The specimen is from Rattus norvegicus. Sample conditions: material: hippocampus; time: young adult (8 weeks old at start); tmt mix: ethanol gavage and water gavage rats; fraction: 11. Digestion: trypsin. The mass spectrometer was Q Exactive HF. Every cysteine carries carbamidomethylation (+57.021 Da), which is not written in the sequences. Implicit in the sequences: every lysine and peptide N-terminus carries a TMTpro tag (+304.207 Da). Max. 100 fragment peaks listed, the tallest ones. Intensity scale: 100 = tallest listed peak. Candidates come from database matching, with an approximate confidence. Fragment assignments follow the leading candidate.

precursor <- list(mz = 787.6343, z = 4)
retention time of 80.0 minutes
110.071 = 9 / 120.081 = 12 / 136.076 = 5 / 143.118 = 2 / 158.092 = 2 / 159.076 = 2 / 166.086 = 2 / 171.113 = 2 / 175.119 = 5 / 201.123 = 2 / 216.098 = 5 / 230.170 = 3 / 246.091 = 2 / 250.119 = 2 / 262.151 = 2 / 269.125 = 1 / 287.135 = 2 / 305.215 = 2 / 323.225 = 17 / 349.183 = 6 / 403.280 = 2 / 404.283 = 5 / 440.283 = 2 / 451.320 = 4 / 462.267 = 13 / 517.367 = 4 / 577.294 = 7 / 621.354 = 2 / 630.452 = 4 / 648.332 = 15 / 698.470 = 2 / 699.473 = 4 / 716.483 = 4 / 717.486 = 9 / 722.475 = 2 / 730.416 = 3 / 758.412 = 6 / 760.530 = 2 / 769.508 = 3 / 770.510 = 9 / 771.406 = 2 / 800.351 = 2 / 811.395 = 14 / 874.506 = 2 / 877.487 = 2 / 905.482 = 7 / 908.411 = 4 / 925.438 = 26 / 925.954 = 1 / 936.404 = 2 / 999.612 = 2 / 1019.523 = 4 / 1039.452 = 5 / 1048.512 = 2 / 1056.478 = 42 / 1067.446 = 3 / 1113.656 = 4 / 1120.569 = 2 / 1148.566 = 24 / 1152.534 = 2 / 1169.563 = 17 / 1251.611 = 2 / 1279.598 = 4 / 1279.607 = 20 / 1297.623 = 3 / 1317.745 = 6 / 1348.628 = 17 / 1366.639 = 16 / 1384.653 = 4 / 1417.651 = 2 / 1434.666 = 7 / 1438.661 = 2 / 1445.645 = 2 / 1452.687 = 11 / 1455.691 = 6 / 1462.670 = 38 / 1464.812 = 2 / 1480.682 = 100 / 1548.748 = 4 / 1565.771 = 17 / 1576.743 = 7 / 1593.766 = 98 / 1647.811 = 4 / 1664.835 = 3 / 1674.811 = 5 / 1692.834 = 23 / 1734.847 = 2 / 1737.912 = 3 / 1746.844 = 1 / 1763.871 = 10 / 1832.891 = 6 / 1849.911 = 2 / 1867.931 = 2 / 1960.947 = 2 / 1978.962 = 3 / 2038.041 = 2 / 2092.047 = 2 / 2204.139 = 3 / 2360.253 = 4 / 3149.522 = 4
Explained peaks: y1 +R = 175.119 | y2 +S = 262.151 | y3 +S = 349.183 | y4 +I = 462.267 | y5 +D = 577.294 | y6 +A = 648.332 | y7 +Y = 811.395 | y8 +N = 925.438 | y9 +M = 1056.478 | y10 +I = 1169.563 | y11 +Q = 1297.623 | y12 +S = 1384.653 | y13 +A = 1455.691 | b3 +TSQ = 621.354 | b4 +H = 758.412 | b5 +F = 905.482 | b6 +N = 1019.523 | b7 +E = 1148.566 | b8 +M = 1279.607 | b9 +S = 1366.639 | b10 +N = 1480.682 | b11 +L = 1593.766 | b12 +V = 1692.834 | b13 +A = 1763.871 | b14 2+ +S = 925.954 | b15 +Q = 1978.962 | b16 +I = 2092.047 | y1-NH3 = 158.092 | y8-NH3 = 908.411 | y9-NH3 = 1039.452 | y10-NH3 = 1152.534 | y13-NH3 = 1438.661 | b9-H2O = 1348.628 | b10-H2O = 1462.670 | b11-NH3 = 1576.743 | b12-H2O = 1674.811 | b13-NH3 = 1746.844 | b14-H2O = 1832.891 | b15-H2O = 1960.947 | a4 = 730.416 | a5 = 877.487 | a7 = 1120.569 | a8 = 1251.611 | a10 = 1452.687 | a11 = 1565.771 | a12 = 1664.835 | internal VA-CO = 143.118 | internal AS = 159.076 | internal VA = 171.113 | internal IS = 201.123 | internal SQ = 216.098 | internal MN = 246.091 | internal ASQ-H2O = 269.125 | internal ASQ = 287.135 | immonium H = 110.071 | immonium F = 120.081 | immonium Y = 136.076 | whole tag = 305.215
Candidate peptides: {"TSQHFNEMSNLVASQIMNYADISSR": "99%"}
Modifications: only the fixed ones | Formula: C127[13C]7H212N36[15N]2O45S2 | Mass error: -0.2 ppm | Share of listed intensity explained: 81% | Bonds covered: 22 of 24 | Measured neutral mass: 3146.508 Da | Residues the ladder does not order: T1-Q3